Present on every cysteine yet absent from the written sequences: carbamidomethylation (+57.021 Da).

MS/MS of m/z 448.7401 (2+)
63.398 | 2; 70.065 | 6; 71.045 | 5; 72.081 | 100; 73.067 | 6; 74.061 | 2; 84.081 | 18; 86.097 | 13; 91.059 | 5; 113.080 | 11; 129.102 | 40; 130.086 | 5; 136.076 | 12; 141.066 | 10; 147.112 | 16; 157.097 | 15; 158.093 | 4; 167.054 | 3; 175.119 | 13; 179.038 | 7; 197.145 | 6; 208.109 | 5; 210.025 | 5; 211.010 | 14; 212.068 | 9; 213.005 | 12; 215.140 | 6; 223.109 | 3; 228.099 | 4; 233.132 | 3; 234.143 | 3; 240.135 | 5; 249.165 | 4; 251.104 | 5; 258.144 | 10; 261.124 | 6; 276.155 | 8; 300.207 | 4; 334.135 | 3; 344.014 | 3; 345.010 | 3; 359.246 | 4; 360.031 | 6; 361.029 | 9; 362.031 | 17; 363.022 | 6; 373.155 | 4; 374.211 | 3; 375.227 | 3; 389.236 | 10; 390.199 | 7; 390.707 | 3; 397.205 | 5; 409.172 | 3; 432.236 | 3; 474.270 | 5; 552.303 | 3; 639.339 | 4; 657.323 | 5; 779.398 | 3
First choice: VGTSYLEK
Reliability: 99%
Not ruled out: n/a
Chemical formula: C40H65N9O14; Intensity explained: 54%; Protein match: Penicillin-binding protein 2B (penA, P0A3M5); Position in protein: 263-270; Protein's organism: Streptococcus pneumoniae; Measured neutral mass: 895.466 Da
Fragment matches: 147.112 y1, 276.155 y2, 389.236 y3, 552.303 y4, 639.339 y5, 157.097 b2, 258.144 b3, 130.086 y1-NH3, 779.398 y7-H2O, 390.199 y7-H2O^2+, 240.135 b3-H2O, 129.102 a2, 223.109 int. SY-CO, 251.104 int. SY, 409.172 int. GTSY, 72.081 immonium V, 74.061 immonium T, 84.081 immonium K-NH3, 86.097 immonium L/I, 136.076 immonium Y

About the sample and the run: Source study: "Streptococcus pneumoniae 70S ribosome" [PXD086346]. The sample was taken from Streptococcus pneumoniae TIGR4. The study checks for ribosomal protein bL27 and its N-terminal processing in purified 70S ribosomes of Streptococcus pneumoniae. Ribosomes from wild-type TIGR4 are compared with those from a TIGR4 mutant lacking the Prp protease, one run each. The sample: strain: TIGR4; material: purified 70S ribosome; genotype: wild type; extract: in-gel trypsin digest, three gel slices. Digest: trypsin. For these measurements the instrument was Q Exactive HF.